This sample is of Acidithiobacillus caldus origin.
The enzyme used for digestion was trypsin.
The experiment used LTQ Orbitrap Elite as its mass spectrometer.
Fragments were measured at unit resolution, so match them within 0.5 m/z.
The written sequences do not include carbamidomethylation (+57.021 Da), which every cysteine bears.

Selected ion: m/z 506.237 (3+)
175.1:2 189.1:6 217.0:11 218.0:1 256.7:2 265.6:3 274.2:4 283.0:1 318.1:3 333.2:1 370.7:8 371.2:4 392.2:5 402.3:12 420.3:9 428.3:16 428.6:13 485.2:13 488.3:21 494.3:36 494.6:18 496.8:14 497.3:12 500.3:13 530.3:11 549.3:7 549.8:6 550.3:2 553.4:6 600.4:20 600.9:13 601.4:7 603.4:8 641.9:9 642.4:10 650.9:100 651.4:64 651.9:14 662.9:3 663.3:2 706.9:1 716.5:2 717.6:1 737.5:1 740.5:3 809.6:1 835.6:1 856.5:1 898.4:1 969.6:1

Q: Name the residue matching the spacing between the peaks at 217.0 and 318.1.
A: Difference 101.1, in line with threonine (T) (residue mass 101.0).

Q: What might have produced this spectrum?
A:
* SETPRDDDAQQVR - near certain

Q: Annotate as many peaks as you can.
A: 175.1 (y1) | 274.2 (y2) | 402.3 (y3) | 530.3 (y4) | 265.6 (y4²⁺) | 600.4 (y10²⁺) | 650.9 (y11²⁺) | 217.0 (b2) | 318.1 (b3) | 494.3 (b9²⁺) | 641.9 (y11-H2O²⁺) | 553.4 (b5-H2O) | 392.2 (b7-H2O²⁺) | 485.2 (b9-H2O²⁺) | 549.3 (b10-H2O²⁺) | 662.9 (b12-H2O²⁺) | 189.1 (a2) | 500.3 (parent-H2O³⁺)

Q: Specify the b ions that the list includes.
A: b2, b3 and b9.